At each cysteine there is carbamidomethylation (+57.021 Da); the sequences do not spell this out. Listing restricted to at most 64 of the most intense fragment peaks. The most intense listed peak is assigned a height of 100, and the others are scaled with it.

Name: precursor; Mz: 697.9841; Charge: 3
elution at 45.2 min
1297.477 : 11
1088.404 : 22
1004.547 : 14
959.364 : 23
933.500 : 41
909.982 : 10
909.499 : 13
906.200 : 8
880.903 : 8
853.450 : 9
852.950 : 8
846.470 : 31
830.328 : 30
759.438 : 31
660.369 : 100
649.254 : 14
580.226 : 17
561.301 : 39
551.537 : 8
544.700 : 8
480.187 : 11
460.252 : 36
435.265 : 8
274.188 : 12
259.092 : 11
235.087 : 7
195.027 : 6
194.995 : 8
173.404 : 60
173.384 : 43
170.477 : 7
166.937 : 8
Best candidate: M[+15.9949]AFDAFMEEASSVVTGEVR (confidence 0.60); MAFDAFM[+15.9949]EEASSVVTGEVR (confidence 0.35)
These differ only in where the modification sits.
Protein match: Argininosuccinate synthase (argG, A0A0D8FSV4); Residues: 318-336; Species: Ferrimicrobium acidiphilum
Annotated peaks (first sequence): 259.092 [internal-EE], 274.188 [y2], 460.252 [y4], 561.301 [y5], 660.369 [y6], 759.438 [y7], 830.328 [b7], 846.470 [y8], 933.500 [y9], 959.364 [b8], 1004.547 [y10], 1088.404 [b9]

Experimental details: The origin of the sample is Ferrimicrobium acidiphilum DSM 19497. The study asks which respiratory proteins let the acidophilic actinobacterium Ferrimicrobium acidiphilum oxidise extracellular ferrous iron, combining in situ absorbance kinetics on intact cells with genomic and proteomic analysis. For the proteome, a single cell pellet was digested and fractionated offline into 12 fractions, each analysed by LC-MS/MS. Sample details: run type: fraction series; strain: DSM 19497; material: cells; fraction: basic reverse phase fraction 10. Digestion: trypsin. The spectra come from Orbitrap Fusion, and fragmentation was by HCD.